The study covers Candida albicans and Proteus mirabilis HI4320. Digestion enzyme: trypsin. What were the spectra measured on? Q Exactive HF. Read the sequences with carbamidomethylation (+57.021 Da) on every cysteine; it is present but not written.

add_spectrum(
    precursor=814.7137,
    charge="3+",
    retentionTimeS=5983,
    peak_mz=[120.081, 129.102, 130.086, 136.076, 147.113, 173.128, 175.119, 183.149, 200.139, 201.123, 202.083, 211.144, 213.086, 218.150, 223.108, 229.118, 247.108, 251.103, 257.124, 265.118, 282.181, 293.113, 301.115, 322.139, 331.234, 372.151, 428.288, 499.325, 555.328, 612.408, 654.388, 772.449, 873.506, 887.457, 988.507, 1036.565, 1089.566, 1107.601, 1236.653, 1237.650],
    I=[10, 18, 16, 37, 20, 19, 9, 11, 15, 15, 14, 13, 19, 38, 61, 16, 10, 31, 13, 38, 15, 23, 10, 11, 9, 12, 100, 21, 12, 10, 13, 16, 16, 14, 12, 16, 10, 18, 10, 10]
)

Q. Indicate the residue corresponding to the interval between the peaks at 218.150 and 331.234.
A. The gap is 113.084, which matches leucine or isoleucine (L/I), residue mass 113.084.

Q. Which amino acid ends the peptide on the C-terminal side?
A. The residue is lysine (K).

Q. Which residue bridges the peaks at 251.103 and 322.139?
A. A residue mass of 71.037, that of alanine (A), matches the observed gap of 71.036.

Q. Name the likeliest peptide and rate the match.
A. SYAGQDIVSNASCTTN[+0.9840]CLAPLAK (very strong, 99%)

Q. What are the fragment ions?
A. 129.102 y1-H2O; 130.086 y1-NH3; 136.076 immonium Y; 147.113 y1; 183.149 PL-CO internal; 200.139 y2-H2O; 201.123 y2-NH3; 202.083 SN internal; 211.144 PL internal; 218.150 y2; 223.108 a2; 229.118 DI internal; 251.103 b2; 257.124 AGQ internal; 282.181 LAP internal; 301.115 GQD internal; 322.139 b3; 331.234 y3; 372.151 AGQD internal; 428.288 y4; 499.325 y5; 612.408 y6; 887.457 y8; 988.507 y9; 1089.566 y10

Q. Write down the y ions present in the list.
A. y1, y2, y3, y4, y5, y6, y8, y9 and y10.

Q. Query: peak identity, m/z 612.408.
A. The identity of the m/z 612.408 peak is y6: the last 6 residues (LAPLAK), charge 1+.

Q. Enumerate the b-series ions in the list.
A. b2 and b3.

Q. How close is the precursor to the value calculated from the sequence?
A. A theoretical m/z of 814.7140 puts the error at -0.4 ppm.